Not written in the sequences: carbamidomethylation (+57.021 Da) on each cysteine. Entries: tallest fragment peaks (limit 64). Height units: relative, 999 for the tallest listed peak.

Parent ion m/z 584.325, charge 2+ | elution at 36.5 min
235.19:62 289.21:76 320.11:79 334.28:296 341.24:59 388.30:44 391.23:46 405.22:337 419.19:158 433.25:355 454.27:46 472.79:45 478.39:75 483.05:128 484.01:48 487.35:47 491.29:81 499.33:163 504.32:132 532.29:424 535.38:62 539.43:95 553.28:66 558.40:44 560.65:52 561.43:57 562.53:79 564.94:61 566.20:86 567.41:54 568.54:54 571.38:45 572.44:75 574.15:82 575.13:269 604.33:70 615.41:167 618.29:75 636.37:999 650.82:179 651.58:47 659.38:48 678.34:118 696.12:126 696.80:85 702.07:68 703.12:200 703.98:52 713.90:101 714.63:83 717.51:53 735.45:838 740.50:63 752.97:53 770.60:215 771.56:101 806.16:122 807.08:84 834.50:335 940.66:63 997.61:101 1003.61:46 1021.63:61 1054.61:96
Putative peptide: IGYVVGTSMLK
Probability: 99%
Modifications: none | Theoretical neutral mass: 1166.6369 Da | Intensity explained: 52% | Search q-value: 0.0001 | Protein's organism: Trypanosoma brucei | Residues whose order the peaks leave open: G6-T7, M9-L10
Fragment annotation: {"636.37": "y6", "735.45": "y7", "532.29": "b5", "433.25": "b4", "405.22": "a4", "834.50": "y8", "334.28": "b3", "499.33": "y9²⁺", "504.32": "a5", "997.61": "y9", "1054.61": "y10", "478.39": "y4", "618.29": "y6-H2O", "1021.63": "b10", "717.51": "y7-H2O", "391.23": "y3", "1003.61": "b10-H2O", "571.38": "b6-H2O"}

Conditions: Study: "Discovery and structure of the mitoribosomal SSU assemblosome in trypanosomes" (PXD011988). The sample under study is from Trypanosoma brucei brucei TREU927. Experimental condition: strain: TREU927; material: affinity-purified mitoribosomal small subunit assembly intermediate. Proteins were cut into peptides with trypsin. Source instrument: LTQ Orbitrap Elite. MS2 resolution: low (0.5 m/z tolerance).